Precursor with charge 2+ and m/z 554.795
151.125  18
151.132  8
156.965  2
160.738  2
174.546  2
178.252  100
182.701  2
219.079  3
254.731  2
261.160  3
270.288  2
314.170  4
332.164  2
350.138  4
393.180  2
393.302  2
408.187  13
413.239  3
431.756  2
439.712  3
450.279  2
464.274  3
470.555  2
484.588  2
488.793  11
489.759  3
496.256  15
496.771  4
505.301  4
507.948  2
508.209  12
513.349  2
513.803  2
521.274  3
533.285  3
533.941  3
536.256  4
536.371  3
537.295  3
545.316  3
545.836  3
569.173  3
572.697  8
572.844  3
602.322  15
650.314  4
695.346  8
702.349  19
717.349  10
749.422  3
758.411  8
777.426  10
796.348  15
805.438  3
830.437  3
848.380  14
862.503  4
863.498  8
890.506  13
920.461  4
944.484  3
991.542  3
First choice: AM(+15.99)LGFRLDAV (very likely)
Formula: C49H81N13O14S | Share of listed intensity explained: 12% | Backbone bonds with an ion: 6 of 9 | Source protein: Catenin delta-1 (CTNND1, O60716) | Neutral mass: 1107.575 Da | Residues the ladder does not order: A1-M2, G4-F5, R6-L7
Marked peaks: 219.079 b2; 332.164 b3; 496.256 b9^2; 536.256 b5; 777.426 y7; 805.438 b7; 890.506 y8; 920.461 b8

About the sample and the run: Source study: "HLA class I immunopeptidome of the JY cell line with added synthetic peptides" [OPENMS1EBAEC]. Source organism: Homo sapiens. The sample: strain: JY cell line. Measurement was carried out with no protease digestion. Fragmentation method: CID.